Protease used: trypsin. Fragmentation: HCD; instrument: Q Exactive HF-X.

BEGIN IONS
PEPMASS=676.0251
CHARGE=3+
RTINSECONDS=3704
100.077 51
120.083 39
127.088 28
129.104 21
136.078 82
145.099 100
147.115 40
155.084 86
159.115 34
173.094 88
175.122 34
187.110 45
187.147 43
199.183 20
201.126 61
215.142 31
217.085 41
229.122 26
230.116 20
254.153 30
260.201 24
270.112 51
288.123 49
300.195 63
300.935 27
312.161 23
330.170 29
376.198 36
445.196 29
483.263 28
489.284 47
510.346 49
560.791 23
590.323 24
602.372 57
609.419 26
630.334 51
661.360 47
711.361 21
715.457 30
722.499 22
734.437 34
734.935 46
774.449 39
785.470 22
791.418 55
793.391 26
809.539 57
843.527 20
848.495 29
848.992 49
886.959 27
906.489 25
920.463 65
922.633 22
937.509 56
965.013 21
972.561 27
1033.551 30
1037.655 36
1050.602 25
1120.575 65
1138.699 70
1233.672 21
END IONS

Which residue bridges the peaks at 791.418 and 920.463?
The residue mass of glutamate (E) is 129.043, which matches the gap of 129.045.

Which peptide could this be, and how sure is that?
PGVTQFYLSLEDELMKR 99%

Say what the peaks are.
m/z 175.122: y1 +R
m/z 791.418: y6
m/z 920.463: y7 +E
m/z 1033.551: y8 +L
m/z 1120.575: y9 +S
m/z 560.791: y9²⁺
m/z 1233.672: y10 +L
m/z 886.959: y14²⁺
m/z 965.013: y16²⁺ +GV
m/z 155.084: b2 +PG
m/z 254.153: b3 +V
m/z 483.263: b5 +TQ
m/z 630.334: b6 +F
m/z 793.391: b7 +Y
m/z 906.489: b8 +L
m/z 127.088: a2
m/z 312.161: internal SLE-H2O
m/z 330.170: internal SLE
m/z 445.196: internal SLED
m/z 120.083: imm. F
m/z 136.078: imm. Y

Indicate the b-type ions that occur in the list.
b2, b3, b5, b6, b7 and b8.

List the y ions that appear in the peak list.
y1, y6, y7, y8, y9, y10, y14 and y16.

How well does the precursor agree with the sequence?
Expected m/z 676.0153; deviation +14.5 ppm.